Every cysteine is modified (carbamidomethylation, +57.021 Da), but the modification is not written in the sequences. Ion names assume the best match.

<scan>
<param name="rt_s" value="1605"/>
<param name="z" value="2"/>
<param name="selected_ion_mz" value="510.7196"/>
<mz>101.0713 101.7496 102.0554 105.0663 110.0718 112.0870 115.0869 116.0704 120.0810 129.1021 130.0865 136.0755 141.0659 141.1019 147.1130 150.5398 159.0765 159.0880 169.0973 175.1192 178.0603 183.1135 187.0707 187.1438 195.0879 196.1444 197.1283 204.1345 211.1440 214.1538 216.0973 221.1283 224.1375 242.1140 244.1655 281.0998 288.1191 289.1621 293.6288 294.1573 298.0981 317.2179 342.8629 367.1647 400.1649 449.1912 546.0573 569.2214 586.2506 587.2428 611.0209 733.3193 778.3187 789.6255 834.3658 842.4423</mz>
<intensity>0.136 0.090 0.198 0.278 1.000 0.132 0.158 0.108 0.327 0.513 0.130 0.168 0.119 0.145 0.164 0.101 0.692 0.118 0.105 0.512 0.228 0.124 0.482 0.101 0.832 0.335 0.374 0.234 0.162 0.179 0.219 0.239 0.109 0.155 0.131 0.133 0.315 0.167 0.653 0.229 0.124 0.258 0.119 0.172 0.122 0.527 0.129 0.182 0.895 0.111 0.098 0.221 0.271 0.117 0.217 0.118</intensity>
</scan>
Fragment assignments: 175.12 y1, 289.16 y2, 449.19 y3, 586.25 y4, 293.63 y4(2+), 733.32 y5, 367.16 y5(2+), 834.37 y6, 187.07 b2, 288.12 b3, 569.22 y4-17, 159.08 a2, 298.10 HC internal, 110.07 imm. H, 112.09 imm. R-17, 120.08 imm. F
Potential peptides:
* DATFHCNR - 0.99
Mods: only the fixed ones
Matched intensity: 46%
Cleavages seen: 6 of 7
Measured neutral mass: 1019.425 Da

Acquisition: Organism: Arabidopsis thaliana. The sample was digested using trypsin. Mass spectrometer: Q Exactive Plus. Fragmentation method: HCD.